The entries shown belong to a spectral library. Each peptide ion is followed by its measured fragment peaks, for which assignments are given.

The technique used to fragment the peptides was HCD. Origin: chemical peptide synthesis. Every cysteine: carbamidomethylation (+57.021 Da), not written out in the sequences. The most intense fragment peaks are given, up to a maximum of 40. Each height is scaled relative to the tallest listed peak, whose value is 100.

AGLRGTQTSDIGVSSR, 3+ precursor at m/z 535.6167
m/z 129.102 (11.65)
m/z 171.077 (2.55)
m/z 175.119 (5.32) = y1
m/z 201.123 (6.17)
m/z 286.103 (2.73) = internal TSD-H2O
m/z 287.177 (5.20)
m/z 304.114 (2.55) = internal TSD
m/z 332.156 (4.72) = y3-NH3
m/z 342.692 (2.76) = b7^2
m/z 349.183 (17.27) = y3
m/z 370.709 (3.32)
m/z 384.211 (6.40) = b8-H2O^2
m/z 384.708 (2.74) = b8-NH3^2
m/z 393.218 (4.10) = b8^2
m/z 398.252 (2.87) = b4
m/z 427.726 (4.64) = b9-H2O^2
m/z 448.251 (13.64) = y4
m/z 476.235 (3.05)
m/z 476.731 (3.40)
m/z 485.239 (6.65) = b10-H2O^2
m/z 487.262 (2.87) = y5-H2O
m/z 488.246 (2.80) = y5-NH3
m/z 494.245 (4.80) = b10^2
m/z 505.273 (100.00) = y5
m/z 556.320 (7.76) = b6
m/z 573.349 (2.47)
m/z 613.348 (2.79)
m/z 618.357 (25.32) = y6
m/z 656.385 (3.25) = a7
m/z 684.379 (20.74) = b7
m/z 733.384 (21.70) = y7
m/z 767.412 (4.27)
m/z 785.431 (4.32) = b8
m/z 820.417 (11.91) = y8
m/z 871.487 (6.33)
m/z 872.465 (2.85) = b9
m/z 921.465 (5.38) = y9
m/z 969.475 (3.76) = b10-H2O
m/z 970.465 (4.70) = b10-NH3
m/z 987.485 (37.33) = b10
Est. probability: 99%

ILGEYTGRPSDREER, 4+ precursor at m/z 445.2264
m/z 129.102 (6.22)
m/z 136.076 (3.18) = Imm-Y
m/z 147.113 (4.80)
m/z 148.061 (3.88)
m/z 175.119 (2.67) = y1
m/z 199.181 (12.60) = a2
m/z 227.176 (3.74) = b2
m/z 240.098 (4.07)
m/z 295.156 (3.13) = y4^2
m/z 304.162 (2.10) = y2
m/z 358.201 (2.05)
m/z 364.534 (1.88)
m/z 371.710 (2.08)
m/z 373.207 (2.94)
m/z 436.729 (1.70)
m/z 443.202 (2.35)
m/z 455.888 (6.35) = y11^3
m/z 474.267 (6.16)
m/z 485.271 (1.73)
m/z 498.902 (2.53) = y12^3
m/z 511.283 (4.93)
m/z 512.244 (2.78)
m/z 517.287 (1.79)
m/z 517.910 (100.00) = y13^3
m/z 528.289 (2.06)
m/z 531.269 (1.79)
m/z 542.760 (2.19) = y9-NH3^2
m/z 546.297 (7.48)
m/z 549.601 (1.92)
m/z 555.605 (55.08) = y14^3
m/z 557.290 (1.83)
m/z 559.275 (1.99)
m/z 593.282 (3.32) = y10-NH3^2
m/z 630.300 (7.57)
m/z 631.384 (1.95)
m/z 674.814 (3.06) = y11-NH3^2
m/z 683.327 (2.10) = y11^2
m/z 743.388 (6.51)
m/z 767.851 (2.33) = y13-NH3^2
m/z 776.355 (2.09) = y13^2
Est. probability: 99%

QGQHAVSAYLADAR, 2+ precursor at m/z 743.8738
m/z 110.071 (12.27) = Imm-H
m/z 168.077 (5.24) = b2-H2O
m/z 175.119 (19.42) = y1
m/z 209.104 (6.16) = internal HA
m/z 227.103 (8.49)
m/z 246.156 (85.04) = y2
m/z 270.145 (5.31)
m/z 296.136 (7.20) = b3-H2O
m/z 314.146 (7.01) = b3
m/z 341.182 (12.60)
m/z 356.145 (9.55)
m/z 406.184 (16.22)
m/z 433.193 (6.89) = b4-H2O
m/z 434.178 (26.68) = b4-NH3
m/z 440.252 (5.00)
m/z 467.176 (5.85)
m/z 477.220 (8.51)
m/z 487.241 (24.54)
m/z 504.226 (6.63) = b5-H2O
m/z 505.216 (30.64) = b5-NH3
m/z 506.212 (5.14)
m/z 522.243 (9.58) = b5
m/z 545.304 (4.86) = y5
m/z 587.305 (15.99) = y11^2
m/z 603.304 (5.39) = b6-H2O
m/z 604.285 (16.35) = b6-NH3
m/z 621.310 (5.63) = b6
m/z 673.302 (4.87)
m/z 708.366 (9.48) = y6
m/z 726.351 (16.26)
m/z 734.869 (61.08) = p-H2O^2
m/z 735.365 (100.00) = p-NH3^2
m/z 779.402 (12.85) = y7
m/z 866.437 (50.65) = y8
m/z 925.418 (5.90) = b9-NH3
m/z 965.505 (44.87) = y9
m/z 1036.542 (41.96) = y10
m/z 1173.600 (13.63) = y11
m/z 1223.589 (8.14) = b12-H2O
m/z 1224.574 (12.19) = b12-NH3
Est. probability: 99%